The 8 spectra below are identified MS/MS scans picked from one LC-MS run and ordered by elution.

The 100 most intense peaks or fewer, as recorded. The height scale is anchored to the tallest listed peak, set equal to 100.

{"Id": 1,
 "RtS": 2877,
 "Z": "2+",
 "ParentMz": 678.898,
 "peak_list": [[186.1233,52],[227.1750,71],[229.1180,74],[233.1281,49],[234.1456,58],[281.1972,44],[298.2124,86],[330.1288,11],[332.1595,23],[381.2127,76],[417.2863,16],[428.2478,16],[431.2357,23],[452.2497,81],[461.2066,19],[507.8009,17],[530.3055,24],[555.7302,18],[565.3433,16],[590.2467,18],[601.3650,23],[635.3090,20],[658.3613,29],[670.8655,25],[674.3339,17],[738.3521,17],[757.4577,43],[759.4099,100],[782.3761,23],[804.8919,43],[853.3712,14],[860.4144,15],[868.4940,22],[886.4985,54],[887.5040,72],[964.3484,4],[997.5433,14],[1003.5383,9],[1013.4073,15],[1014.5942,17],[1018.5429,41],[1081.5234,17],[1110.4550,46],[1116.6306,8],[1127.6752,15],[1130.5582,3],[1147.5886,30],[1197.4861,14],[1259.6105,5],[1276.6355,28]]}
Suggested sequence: VELKEGVGNAVLK at M+1 (0.99)
Elemental formula: C60H106N16O19
Bonds covered: 5 of 12
Taxon: Salmo salar
Neutral mass: 1355.781 Da (M+1 peak)
Matched peaks: 601.37 -> y6+, 757.46 -> y8+, 886.50 -> y9+, 1014.59 -> y10+, 507.80 -> y10++, 1127.68 -> y11+, 229.12 -> b2+, 868.49 -> y9-H2O+, 887.50 -> y9+ 13C

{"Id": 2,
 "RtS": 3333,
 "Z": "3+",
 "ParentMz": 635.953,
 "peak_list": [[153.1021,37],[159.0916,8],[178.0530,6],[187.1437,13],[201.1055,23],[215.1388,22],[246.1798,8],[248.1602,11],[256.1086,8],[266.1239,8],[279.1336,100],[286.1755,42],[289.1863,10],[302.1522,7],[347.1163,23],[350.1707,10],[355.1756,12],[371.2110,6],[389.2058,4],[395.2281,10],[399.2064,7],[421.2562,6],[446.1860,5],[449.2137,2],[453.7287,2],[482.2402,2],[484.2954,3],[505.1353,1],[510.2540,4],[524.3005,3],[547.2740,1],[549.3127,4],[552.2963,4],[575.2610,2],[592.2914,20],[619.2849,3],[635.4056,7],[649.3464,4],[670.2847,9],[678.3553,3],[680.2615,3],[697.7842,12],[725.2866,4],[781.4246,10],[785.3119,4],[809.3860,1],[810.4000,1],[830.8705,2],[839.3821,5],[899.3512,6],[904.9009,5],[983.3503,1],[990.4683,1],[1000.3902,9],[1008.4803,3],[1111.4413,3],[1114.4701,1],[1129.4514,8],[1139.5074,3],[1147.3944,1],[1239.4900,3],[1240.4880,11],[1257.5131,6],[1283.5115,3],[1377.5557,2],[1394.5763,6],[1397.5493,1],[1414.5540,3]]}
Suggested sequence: PMGLIHQETNDC[Carbamidomethyl]DFTK (0.99)
Elemental formula: C80H124N22O28S2
Bonds covered: 13 of 15
Neutral mass: 1904.837 Da
Matched peaks: 248.16 -> y2+, 395.23 -> y3+, 510.25 -> y4+, 670.28 -> y5+, 785.31 -> y6+, 899.35 -> y7+, 1000.39 -> y8+, 1129.45 -> y9+, 1257.51 -> y10+, 1394.58 -> y11+, 697.78 -> y11++, 839.38 -> y14++, 904.90 -> y15++, 399.21 -> b4+, 649.35 -> b6+, 389.21 -> b7++, 453.73 -> b8++, 1111.44 -> y9-H2O+, 1239.49 -> y10-H2O+, 1240.49 -> y10-NH3+, 830.87 -> y14-NH3++, 990.47 -> b9-NH3+, 201.11 -> a2+, 371.21 -> a4+, 302.15 -> int MGL, 421.26 -> int GLIH, 505.14 -> int NDC[Carbamidomethyl]D

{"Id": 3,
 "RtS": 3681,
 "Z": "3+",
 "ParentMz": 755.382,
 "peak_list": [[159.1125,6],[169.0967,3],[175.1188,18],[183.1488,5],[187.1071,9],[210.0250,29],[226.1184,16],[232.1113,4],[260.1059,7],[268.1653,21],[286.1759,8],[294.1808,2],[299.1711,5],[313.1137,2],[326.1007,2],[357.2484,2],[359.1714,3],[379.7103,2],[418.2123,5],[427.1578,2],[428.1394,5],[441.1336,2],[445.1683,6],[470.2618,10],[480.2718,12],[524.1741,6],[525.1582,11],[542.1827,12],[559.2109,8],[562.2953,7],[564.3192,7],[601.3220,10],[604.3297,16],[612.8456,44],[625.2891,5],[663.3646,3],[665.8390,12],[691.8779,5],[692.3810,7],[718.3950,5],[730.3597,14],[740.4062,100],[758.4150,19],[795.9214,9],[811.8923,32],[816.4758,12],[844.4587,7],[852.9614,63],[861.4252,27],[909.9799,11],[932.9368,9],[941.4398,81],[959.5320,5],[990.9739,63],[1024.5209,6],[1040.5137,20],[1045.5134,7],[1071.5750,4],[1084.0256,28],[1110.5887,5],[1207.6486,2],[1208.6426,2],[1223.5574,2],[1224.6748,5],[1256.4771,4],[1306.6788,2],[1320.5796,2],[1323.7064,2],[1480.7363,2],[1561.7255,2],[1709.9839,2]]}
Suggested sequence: TN[Deamidated]GGNNPQPGTPPAPSSPFLRR at M+1 (0.85); or TNGGN[Deamidated]NPQPGTPPAPSSPFLRR at M+1 (0.05)
Elemental formula: C97H151N31O32
Bonds covered: 9 of 21
Taxon: Salmo salar
Neutral mass: 2263.124 Da (M+1 peak)
Matched peaks (best match): 175.12 -> y1+, 959.53 -> y8+, 480.27 -> y8++, 564.32 -> y10++, 1224.67 -> y11+, 612.85 -> y11++, 663.36 -> y12++, 691.88 -> y13++, 740.41 -> y14++, 852.96 -> y16++, 909.98 -> y17++, 445.17 -> b5+, 559.21 -> b6+, 1110.59 -> y10-NH3+, 1207.65 -> y11-NH3+, 604.33 -> y11-NH3++, 795.92 -> y15-NH3++, 844.46 -> y16-NH3++, 313.11 -> b4-H2O+, 427.16 -> b5-H2O+, 428.14 -> b5-NH3+, 542.18 -> b6-NH3+, 692.38 -> y13++ 13C, 1208.64 -> y11-NH3+ 13C

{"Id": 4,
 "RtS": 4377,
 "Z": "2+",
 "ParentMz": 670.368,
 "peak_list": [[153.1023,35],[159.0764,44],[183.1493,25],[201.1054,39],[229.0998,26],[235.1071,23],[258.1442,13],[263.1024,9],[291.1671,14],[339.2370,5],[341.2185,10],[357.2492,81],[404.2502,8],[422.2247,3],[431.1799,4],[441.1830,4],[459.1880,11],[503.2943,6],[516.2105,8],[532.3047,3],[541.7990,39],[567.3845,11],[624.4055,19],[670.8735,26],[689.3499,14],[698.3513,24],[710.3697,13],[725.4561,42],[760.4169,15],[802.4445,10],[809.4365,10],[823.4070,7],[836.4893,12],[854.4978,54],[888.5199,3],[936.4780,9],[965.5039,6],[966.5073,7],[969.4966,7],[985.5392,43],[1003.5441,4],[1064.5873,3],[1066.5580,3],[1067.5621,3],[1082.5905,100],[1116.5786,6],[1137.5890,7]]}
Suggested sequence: SAVPMETGPIPIK (0.99)
Elemental formula: C60H102N14O18S
Bonds covered: 8 of 12
Taxon: Salmo salar
Neutral mass: 1338.721 Da
Matched peaks: 357.25 -> y3+, 567.38 -> y5+, 624.41 -> y6+, 725.46 -> y7+, 854.50 -> y8+, 985.54 -> y9+, 1082.59 -> y10+, 541.80 -> y10++, 159.08 -> b2+, 258.14 -> b3+, 339.24 -> y3-H2O+, 836.49 -> y8-H2O+, 1064.59 -> y10-H2O+, 201.11 -> int PM-CO, 229.10 -> int PM, 459.19 -> int PMET, 516.21 -> int PMETG

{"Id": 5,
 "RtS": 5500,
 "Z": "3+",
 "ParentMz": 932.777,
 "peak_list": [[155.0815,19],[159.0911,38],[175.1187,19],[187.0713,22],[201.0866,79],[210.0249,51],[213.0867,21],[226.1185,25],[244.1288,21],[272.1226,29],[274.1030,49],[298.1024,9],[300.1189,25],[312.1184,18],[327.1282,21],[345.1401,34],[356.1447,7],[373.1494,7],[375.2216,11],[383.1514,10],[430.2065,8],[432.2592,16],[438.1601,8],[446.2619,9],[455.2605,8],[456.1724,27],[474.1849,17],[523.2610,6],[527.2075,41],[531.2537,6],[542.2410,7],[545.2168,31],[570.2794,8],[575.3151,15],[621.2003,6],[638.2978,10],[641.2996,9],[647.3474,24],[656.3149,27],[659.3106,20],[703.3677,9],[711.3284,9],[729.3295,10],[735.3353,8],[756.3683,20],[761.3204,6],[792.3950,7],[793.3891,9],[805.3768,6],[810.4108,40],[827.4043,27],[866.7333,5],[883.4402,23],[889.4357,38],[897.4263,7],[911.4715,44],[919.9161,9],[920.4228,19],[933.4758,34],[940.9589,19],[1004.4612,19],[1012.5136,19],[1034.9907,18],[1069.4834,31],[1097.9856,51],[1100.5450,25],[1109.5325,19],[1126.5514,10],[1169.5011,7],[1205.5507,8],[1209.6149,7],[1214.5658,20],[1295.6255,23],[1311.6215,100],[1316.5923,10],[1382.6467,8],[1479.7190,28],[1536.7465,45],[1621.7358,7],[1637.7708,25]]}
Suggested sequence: SGEAEALAWDKTGPAPDSTTYTNWVK at M+1 (0.99)
Elemental formula: C124H183N31O43
Bonds covered: 18 of 25
Taxon: Salmo salar
Neutral mass: 2795.309 Da (M+1 peak)
Matched peaks: 432.26 -> y3+, 647.35 -> y5+, 810.41 -> y6+, 911.47 -> y7+, 1012.51 -> y8+, 1214.57 -> y10+, 1311.62 -> y11+, 656.31 -> y11++, 1382.65 -> y12+, 1479.72 -> y13+, 1536.75 -> y14+, 1637.77 -> y15+, 883.44 -> y16++, 940.96 -> y17++, 274.10 -> b3+, 345.14 -> b4+, 474.18 -> b5+, 545.22 -> b6+, 729.33 -> b8+, 1316.59 -> b13+, 792.40 -> y6-H2O+, 793.39 -> y6-NH3+, 327.13 -> b4-H2O+, 456.17 -> b5-H2O+, 527.21 -> b6-H2O+, 711.33 -> b8-H2O+, 897.43 -> b9-H2O+, 155.08 -> int GP, 187.07 -> int GE, 201.09 -> int EA, 213.09 -> int PD, 226.12 -> int GPA, 244.13 -> int DK, 272.12 -> int AEA, 300.12 -> int PDS, 373.15 -> int AWD, 430.21 -> int WDK, 531.25 -> int WDKT, 159.09 -> Imm-W

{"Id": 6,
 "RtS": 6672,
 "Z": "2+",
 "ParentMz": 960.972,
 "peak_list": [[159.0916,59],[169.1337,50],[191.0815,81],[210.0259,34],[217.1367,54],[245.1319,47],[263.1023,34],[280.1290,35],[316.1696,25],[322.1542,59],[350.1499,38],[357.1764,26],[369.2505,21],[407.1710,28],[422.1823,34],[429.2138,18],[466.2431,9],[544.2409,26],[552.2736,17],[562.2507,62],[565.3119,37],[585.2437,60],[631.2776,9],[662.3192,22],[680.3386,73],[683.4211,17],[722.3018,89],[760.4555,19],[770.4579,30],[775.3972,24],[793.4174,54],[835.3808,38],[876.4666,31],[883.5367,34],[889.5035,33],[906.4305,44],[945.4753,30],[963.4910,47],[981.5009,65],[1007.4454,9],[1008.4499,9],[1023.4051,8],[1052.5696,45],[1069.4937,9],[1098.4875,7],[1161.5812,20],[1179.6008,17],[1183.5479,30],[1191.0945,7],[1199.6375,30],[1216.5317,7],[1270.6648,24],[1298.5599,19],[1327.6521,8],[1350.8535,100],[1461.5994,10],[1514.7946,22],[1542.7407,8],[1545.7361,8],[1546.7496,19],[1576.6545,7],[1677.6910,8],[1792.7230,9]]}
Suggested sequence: HTLNVDITSPTFTDVNF (0.99)
Elemental formula: C86H129N21O29
Bonds covered: 8 of 16
Neutral mass: 1919.929 Da
Matched peaks: 280.13 -> y2+, 466.24 -> b4+, 565.31 -> b5+, 680.34 -> b6+, 793.42 -> b7+, 981.50 -> b9+, 1179.60 -> b11+, 1542.74 -> b14+, 263.10 -> y2-NH3+, 662.32 -> b6-H2O+, 775.40 -> b7-H2O+, 876.47 -> b8-H2O+, 963.49 -> b9-H2O+, 1161.58 -> b11-H2O+, 562.25 -> int PTFTD

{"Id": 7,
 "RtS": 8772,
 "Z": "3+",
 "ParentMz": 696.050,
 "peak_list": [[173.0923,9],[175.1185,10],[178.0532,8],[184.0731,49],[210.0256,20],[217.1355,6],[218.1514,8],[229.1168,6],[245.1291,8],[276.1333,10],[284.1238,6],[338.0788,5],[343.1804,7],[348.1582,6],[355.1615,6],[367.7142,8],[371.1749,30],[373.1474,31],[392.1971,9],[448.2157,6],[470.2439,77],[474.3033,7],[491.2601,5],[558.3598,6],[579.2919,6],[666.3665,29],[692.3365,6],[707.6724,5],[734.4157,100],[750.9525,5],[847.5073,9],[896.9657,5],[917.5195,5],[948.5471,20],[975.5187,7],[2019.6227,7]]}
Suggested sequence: TAFQPFFVSLTLPYSVIR (0.90)
Elemental formula: C102H152N22O25
Bonds covered: 8 of 17
Neutral mass: 2085.128 Da
Matched peaks: 175.12 -> y1+, 474.30 -> y4+, 734.42 -> y6+, 367.71 -> y6++, 847.51 -> y7+, 948.55 -> y8+, 173.09 -> b2+, 448.22 -> b4+, 692.34 -> b6+, 392.20 -> int PFF, 491.26 -> int PFFV

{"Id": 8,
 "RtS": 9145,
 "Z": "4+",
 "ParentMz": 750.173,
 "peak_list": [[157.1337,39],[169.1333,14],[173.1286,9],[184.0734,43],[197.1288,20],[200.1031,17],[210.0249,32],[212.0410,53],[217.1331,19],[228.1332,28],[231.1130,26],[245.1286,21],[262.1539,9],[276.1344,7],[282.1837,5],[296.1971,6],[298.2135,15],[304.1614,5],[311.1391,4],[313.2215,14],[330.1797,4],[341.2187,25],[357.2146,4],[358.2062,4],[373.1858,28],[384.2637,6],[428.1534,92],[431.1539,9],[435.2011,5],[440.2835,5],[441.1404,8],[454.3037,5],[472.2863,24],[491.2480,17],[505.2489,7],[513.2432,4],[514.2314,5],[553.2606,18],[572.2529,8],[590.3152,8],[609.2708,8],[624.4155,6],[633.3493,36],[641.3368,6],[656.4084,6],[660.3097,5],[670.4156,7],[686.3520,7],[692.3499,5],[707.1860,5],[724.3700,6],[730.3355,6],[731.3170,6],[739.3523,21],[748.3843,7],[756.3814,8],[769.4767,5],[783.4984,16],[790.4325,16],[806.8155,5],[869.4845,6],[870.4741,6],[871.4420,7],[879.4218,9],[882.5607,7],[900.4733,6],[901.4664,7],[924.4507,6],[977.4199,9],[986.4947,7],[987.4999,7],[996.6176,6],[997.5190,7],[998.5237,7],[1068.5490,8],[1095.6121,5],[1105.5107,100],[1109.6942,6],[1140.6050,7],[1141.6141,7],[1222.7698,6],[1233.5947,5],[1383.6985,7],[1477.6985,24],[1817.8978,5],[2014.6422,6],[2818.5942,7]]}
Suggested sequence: LALGGILVSLDKLLLPFQPEMDGC[Carbamidomethyl]IRK at M+1 (0.90)
Elemental formula: C136H230N34O37S2
Bonds covered: 7 of 26
Taxon: Salmo salar
Neutral mass: 2996.663 Da (M+1 peak)
Matched peaks: 633.35 -> y5+, 748.38 -> y6+, 879.42 -> y7+, 1105.51 -> y9+, 553.26 -> y9++, 1233.59 -> y10+, 1477.70 -> y12+, 739.35 -> y12++, 298.21 -> b3+, 882.56 -> b17++, 730.34 -> y12-H2O++, 900.47 -> y15-NH3++, 157.13 -> a2+, 228.13 -> int LGG, 341.22 -> int LGGI, 357.21 -> int LDK, 373.19 -> int PFQ

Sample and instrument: Sample origin: Salmo salar. Conditions of this sample: material: blood plasma. The digestion used trypsin. Note that the instrument was Q Exactive.